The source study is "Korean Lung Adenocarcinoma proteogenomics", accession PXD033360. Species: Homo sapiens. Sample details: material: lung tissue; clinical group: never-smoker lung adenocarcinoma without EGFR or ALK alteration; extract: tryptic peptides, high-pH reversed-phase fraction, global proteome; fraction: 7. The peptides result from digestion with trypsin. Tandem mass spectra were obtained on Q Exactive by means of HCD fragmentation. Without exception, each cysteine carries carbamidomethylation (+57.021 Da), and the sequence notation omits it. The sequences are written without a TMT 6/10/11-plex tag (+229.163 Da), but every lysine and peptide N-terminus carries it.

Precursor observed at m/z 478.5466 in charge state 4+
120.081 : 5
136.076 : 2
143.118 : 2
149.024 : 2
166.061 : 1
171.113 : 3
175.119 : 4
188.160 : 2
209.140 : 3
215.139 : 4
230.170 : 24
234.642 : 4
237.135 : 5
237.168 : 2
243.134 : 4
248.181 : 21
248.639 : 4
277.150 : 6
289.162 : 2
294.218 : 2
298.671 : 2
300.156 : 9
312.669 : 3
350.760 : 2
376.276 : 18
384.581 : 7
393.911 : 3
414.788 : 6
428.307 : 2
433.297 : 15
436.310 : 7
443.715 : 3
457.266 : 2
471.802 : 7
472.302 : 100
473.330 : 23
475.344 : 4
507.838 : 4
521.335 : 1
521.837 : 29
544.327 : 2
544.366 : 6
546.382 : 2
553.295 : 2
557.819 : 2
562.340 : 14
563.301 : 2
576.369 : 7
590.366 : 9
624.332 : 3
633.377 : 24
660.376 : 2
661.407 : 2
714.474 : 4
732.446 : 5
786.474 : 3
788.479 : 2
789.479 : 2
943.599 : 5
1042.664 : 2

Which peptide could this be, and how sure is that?
KLQDVHVAEGK (confidence 99%)

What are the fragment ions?
143.118: VA-CO internal, 171.113: VA internal, 209.140: VH-CO internal, 230.170: cleaved tag, 237.135: VH internal, 294.218: b1^2, 300.156: VAE internal, 350.760: b2^2, 376.276: y1, 393.911: b6^3, 414.788: b3^2, 433.297: y2, 472.302: b4^2, 521.837: b5^2, 544.327: y3-H2O, 562.340: y3, 590.366: b6^2, 633.377: y4, 732.446: y5, 943.599: b4, 1042.664: b5

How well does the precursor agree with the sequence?
That is an error of +0.8 ppm, since the calculated m/z is 478.5462.

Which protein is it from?
Myosin light chain kinase, smooth muscle (MYLK, Q15746), residues 1103 to 1113.

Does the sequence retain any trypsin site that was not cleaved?
1 missed, following K1.